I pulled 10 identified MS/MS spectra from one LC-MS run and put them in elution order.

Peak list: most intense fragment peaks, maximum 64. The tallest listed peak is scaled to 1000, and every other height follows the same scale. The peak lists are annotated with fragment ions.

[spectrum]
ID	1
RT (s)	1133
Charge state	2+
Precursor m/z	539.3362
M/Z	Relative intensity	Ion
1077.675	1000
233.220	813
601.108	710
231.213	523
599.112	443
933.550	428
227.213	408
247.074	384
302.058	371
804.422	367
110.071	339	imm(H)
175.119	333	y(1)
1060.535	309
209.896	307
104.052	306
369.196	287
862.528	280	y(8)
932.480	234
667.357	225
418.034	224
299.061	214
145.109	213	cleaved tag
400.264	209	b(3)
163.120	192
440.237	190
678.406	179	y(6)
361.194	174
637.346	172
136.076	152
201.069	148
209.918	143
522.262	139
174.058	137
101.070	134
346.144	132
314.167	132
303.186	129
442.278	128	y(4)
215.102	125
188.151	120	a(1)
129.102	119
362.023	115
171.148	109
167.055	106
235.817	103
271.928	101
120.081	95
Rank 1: (itraq4)-AALVHPGLR (high)
Monoisotopic mass: 1076.6576 Da | Share of listed intensity explained: 15%

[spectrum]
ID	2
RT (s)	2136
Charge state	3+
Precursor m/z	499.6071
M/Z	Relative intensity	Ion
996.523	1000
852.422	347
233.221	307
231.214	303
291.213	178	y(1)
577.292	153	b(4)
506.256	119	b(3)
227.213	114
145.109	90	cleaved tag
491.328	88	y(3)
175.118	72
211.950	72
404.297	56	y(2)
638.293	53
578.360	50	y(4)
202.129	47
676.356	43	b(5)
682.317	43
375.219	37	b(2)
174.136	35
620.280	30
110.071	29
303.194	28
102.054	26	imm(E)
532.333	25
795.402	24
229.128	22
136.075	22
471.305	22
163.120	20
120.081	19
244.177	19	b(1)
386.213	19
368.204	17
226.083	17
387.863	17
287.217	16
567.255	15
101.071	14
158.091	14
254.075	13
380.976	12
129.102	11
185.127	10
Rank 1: (itraq4)-VMMAVNESSLK(itraq4) (very high)
Monoisotopic mass: 1495.7982 Da | Share of listed intensity explained: 23%

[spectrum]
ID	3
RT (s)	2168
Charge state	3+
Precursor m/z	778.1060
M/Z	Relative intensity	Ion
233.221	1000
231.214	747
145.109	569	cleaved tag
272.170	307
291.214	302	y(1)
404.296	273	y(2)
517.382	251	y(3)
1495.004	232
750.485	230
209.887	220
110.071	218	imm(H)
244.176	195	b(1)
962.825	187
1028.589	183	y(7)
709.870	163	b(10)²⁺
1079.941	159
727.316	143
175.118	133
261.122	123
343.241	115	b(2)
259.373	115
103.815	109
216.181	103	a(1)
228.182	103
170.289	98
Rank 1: (itraq4)-VVTFDK(itraq4)NPDNHPYLLK(itraq4) (high)
Monoisotopic mass: 2331.2952 Da | Share of listed intensity explained: 38%

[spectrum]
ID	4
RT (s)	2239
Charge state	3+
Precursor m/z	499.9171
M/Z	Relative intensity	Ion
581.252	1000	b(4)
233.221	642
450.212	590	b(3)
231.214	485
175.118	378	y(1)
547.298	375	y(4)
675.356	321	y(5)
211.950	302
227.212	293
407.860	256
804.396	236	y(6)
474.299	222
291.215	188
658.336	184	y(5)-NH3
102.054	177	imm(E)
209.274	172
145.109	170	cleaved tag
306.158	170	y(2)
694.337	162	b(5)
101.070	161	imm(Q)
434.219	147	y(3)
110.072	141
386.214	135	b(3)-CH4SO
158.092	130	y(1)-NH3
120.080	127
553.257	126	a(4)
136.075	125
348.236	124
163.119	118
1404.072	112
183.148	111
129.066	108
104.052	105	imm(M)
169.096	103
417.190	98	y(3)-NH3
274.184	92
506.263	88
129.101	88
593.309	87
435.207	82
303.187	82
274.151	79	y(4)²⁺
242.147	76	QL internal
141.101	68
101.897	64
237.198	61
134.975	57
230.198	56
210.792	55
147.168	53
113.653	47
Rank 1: (itraq4)-M(ox)SAMIEQLQMR (very high)
Monoisotopic mass: 1496.7271 Da | Share of listed intensity explained: 51%

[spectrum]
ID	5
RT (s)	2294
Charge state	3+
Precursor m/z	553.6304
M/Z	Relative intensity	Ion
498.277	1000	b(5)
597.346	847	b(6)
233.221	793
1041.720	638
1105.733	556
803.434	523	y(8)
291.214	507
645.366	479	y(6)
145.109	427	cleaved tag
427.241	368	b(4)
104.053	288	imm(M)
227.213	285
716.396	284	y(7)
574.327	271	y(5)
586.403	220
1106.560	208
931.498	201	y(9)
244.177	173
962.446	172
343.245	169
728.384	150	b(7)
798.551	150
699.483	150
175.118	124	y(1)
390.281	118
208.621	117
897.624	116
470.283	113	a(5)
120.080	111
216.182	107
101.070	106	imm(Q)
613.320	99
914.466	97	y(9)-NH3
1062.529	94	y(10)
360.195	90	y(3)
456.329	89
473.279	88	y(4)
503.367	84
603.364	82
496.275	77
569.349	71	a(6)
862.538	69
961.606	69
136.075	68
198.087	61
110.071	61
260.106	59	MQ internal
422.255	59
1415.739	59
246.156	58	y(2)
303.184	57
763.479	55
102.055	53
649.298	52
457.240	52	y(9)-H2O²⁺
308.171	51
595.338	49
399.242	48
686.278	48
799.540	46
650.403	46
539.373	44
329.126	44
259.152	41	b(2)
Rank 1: (itraq4)-GGPAAVMQSAATLNAR (very high)
Monoisotopic mass: 1657.8692 Da | Share of listed intensity explained: 49%

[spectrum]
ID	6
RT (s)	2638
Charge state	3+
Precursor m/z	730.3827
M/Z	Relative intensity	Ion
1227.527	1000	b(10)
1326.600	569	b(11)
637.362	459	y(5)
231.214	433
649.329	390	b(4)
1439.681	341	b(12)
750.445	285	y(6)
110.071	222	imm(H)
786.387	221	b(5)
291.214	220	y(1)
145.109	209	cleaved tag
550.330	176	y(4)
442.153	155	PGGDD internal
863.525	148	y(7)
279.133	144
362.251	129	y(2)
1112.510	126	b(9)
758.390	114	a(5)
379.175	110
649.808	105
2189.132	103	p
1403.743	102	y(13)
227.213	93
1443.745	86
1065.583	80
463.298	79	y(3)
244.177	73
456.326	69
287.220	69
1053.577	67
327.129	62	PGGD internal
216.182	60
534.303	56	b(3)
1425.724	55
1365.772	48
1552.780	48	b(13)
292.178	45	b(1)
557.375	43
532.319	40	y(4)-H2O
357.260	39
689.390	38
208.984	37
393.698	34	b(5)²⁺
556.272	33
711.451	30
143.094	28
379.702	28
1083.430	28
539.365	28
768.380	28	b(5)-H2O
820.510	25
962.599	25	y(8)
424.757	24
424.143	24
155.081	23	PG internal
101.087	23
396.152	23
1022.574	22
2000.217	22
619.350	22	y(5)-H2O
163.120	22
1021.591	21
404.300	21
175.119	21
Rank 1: (itraq4)-FLEDHPGGDDVLLSSTAK(itraq4) (very high)
Monoisotopic mass: 2188.1255 Da | Share of listed intensity explained: 72%

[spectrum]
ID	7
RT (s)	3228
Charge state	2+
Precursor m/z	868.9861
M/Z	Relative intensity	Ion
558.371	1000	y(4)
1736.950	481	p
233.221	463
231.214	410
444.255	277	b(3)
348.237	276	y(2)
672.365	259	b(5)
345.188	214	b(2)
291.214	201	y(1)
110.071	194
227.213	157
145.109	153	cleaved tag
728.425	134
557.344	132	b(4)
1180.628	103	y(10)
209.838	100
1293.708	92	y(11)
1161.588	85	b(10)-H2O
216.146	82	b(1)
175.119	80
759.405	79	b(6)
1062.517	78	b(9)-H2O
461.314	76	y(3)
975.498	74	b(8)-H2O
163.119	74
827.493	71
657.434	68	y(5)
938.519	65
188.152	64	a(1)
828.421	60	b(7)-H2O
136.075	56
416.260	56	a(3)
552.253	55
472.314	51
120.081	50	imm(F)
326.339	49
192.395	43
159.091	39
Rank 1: (itraq4)-AEVLDSSFSVPIGK(itraq4) (very high)
Monoisotopic mass: 1735.9600 Da | Share of listed intensity explained: 66%

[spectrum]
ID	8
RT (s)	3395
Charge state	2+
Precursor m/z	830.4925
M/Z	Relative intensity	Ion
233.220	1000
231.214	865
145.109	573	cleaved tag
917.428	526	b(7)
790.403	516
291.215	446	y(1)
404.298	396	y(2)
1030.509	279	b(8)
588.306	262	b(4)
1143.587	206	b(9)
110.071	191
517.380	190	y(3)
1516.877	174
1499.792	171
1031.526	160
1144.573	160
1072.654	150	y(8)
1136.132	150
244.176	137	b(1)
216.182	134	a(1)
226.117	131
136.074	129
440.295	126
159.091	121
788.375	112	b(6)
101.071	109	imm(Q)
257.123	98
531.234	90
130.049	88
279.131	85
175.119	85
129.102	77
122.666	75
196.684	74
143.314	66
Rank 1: (itraq4)-VQTDAEELLIIK(itraq4) (very high)
Monoisotopic mass: 1658.9698 Da | Share of listed intensity explained: 43%

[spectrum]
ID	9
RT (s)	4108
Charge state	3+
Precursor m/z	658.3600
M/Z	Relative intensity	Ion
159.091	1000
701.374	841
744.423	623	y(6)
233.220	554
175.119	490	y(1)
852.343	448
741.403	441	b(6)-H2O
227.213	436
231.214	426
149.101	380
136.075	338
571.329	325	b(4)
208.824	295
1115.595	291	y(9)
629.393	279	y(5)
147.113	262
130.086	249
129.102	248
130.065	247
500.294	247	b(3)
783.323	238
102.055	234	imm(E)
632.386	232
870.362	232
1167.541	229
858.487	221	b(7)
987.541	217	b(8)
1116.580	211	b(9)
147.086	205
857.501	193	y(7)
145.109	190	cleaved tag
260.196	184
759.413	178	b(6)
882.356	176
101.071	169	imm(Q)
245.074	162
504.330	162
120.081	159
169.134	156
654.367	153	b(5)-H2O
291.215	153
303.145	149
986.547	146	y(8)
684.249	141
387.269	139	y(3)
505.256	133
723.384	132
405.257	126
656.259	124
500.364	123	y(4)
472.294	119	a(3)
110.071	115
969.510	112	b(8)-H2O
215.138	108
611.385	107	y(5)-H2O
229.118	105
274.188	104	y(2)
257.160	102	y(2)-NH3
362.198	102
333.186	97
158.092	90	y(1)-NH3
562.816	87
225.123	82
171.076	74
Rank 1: (itraq4)-LNQATSVEEIDELIVR (very high)
Monoisotopic mass: 1972.0599 Da | Share of listed intensity explained: 36%

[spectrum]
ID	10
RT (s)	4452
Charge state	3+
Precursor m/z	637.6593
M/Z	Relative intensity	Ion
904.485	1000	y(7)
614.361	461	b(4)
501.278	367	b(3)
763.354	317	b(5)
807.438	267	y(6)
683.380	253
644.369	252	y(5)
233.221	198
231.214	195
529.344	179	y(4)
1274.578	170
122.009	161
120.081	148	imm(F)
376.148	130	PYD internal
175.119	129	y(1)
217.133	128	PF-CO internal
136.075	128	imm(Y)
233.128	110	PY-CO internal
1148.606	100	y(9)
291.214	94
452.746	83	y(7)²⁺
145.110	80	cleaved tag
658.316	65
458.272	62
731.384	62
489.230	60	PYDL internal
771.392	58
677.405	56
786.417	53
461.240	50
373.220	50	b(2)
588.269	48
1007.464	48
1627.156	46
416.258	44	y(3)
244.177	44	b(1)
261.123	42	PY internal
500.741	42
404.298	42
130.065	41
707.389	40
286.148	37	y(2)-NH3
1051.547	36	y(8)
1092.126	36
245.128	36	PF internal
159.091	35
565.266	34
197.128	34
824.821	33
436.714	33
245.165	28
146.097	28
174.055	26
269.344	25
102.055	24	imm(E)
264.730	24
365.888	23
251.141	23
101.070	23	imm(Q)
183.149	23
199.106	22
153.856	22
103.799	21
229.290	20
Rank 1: (itraq4)-VEQLC(mmts)PFPYDLIQR (very high)
Monoisotopic mass: 1909.9552 Da | Share of listed intensity explained: 65%

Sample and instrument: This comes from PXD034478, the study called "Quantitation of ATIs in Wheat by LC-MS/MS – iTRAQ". Species listed for the study: Triticum aestivum and Triticum turgidum subsp. durum. Sample details: material: wholemeal flour (grain); extract: total extractable protein (50% 1-propanol, Tris-HCl, DTT), tryptic peptides; itraq mix: control cultivar (114, 116) and ATI-silenced line (115, 117). Proteins were proteolysed with trypsin. Instrument for these spectra: Q Exactive HF.